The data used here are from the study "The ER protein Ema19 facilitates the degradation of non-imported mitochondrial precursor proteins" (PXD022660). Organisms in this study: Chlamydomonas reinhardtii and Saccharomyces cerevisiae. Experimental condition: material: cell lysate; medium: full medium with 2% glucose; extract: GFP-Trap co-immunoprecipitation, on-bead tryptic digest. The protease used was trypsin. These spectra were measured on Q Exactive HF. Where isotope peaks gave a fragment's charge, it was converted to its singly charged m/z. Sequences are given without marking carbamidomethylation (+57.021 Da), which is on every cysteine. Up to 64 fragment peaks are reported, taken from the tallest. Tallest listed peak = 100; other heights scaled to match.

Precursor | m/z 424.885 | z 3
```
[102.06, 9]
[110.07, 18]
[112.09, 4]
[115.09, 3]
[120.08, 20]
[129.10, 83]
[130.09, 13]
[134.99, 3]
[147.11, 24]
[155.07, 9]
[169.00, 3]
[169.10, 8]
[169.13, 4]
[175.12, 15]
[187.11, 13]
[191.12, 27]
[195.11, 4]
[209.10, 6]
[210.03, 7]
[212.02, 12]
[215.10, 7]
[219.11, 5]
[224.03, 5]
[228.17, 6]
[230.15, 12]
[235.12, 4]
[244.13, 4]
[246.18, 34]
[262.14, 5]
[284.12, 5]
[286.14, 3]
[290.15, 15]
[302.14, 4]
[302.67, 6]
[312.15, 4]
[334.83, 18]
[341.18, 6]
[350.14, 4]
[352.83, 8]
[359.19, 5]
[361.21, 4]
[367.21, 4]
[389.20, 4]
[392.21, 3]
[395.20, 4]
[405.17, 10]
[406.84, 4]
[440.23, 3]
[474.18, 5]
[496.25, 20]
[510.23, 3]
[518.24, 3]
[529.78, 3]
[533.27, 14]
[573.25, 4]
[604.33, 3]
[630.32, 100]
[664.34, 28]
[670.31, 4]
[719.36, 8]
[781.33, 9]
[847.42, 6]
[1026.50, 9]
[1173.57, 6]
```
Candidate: VDSVAHPAPHDK
Confidence: almost certain, 98%
Other contenders: -
Monoisotopic mass: 1271.6258 Da
Cleavages seen: 7 of 11
From protein: Nucleolar protein 12 (NOP12, Q08208)
Position in protein: 266-277
Taxon: Saccharomyces cerevisiae
Precursor neutral mass: 1271.633 Da
Residues whose order the peaks leave open: V4-H6, P7-A8, P9-H10
Fragment ions:
m/z 110.07: imm. H
m/z 129.10: y(1)-H2O
m/z 130.09: y(1)-NH3
m/z 147.11: y(1)
m/z 187.11: a(2)
m/z 215.10: b(2)
m/z 244.13: y(2)-H2O
m/z 262.14: y(2)
m/z 284.12: b(3)-H2O
m/z 302.14: b(3)
m/z 350.14: internal PHD
m/z 389.20: b(8)++
m/z 395.20: internal SVAH
m/z 496.25: y(4)
m/z 518.24: internal PAPHD
m/z 529.78: y(10)++
m/z 664.34: y(6)
m/z 1173.57: y(11)